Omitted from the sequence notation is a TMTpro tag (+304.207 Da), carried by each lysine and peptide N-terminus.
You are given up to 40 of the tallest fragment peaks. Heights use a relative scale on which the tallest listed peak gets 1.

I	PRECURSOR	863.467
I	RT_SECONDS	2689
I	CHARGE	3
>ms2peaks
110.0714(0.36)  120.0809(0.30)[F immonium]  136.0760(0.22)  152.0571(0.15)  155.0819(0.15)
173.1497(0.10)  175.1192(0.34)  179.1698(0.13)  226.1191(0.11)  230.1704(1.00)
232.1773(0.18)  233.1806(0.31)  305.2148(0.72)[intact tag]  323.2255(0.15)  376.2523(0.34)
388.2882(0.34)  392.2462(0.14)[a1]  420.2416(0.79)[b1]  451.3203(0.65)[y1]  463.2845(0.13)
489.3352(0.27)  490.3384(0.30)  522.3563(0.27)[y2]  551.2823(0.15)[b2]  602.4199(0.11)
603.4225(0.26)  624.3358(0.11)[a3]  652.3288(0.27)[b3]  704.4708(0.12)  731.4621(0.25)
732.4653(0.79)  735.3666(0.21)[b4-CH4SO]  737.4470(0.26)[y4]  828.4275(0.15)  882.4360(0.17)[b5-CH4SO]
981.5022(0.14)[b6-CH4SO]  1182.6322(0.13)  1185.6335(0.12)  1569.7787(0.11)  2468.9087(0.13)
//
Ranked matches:
- DMTM[Oxidation]FVTASKDNTAK (90%)
Chemical formula: C93[13C]21H189N21[15N]6O35S2; Share of listed intensity explained: 38%; Backbone bonds with an ion: 6 of 14; Organism: Homo sapiens; Order not shown by the fragments: M4-D11, N12-T13

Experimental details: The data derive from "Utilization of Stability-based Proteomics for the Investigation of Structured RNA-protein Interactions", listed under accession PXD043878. The sample originates from Homo sapiens. Sample conditions: strain: LNCaP; material: nuclear lysate. Protein cleavage by trypsin. Precursors were fragmented using HCD; instrument: Orbitrap Exploris 480.